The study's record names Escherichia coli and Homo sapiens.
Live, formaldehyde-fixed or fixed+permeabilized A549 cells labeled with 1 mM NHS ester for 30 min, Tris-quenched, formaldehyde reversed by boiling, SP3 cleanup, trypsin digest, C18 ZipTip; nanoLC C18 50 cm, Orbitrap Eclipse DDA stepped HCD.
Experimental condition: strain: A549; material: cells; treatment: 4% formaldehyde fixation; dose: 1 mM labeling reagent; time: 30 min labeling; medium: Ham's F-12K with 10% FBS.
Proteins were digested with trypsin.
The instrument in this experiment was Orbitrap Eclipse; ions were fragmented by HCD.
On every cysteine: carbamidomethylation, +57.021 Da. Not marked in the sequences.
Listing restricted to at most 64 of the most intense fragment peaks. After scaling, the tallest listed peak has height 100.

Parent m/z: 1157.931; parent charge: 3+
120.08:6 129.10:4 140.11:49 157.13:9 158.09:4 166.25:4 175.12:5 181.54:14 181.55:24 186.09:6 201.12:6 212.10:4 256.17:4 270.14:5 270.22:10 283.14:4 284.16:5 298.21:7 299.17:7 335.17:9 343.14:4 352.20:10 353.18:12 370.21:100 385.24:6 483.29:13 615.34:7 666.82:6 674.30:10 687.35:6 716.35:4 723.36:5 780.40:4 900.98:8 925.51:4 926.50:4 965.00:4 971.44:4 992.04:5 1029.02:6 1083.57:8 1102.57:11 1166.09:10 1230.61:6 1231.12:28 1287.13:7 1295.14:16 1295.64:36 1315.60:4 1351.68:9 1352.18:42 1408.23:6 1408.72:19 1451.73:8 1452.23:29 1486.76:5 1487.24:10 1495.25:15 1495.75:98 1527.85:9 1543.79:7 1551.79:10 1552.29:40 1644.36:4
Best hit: NAK[Propionyl]ISSLLEEQFQQGK[Propionyl]LLACIASRPGQCGR
Reliability: 0.40
Interpreted peaks: 175.12 y1, 674.30 y6, 666.82 y12++, 723.36 y13++, 1166.09 y20++, 1230.61 y21++, 1295.14 y22++, 1351.68 y23++, 1408.23 y24++, 1451.73 y25++, 1495.25 y26++, 1551.79 y27++, 186.09 b2, 370.21 b3, 483.29 b4, 971.44 y9-NH3, 1315.60 y12-NH3, 352.20 b3-H2O, 353.18 b3-NH3, 158.09 a2, 283.14 internal-PGQ, 298.21 internal-LLA, 385.24 internal-K[Propionyl]IS, 120.08 immonium F, 1295.64 y22++ iso1, 1408.72 y24++ iso1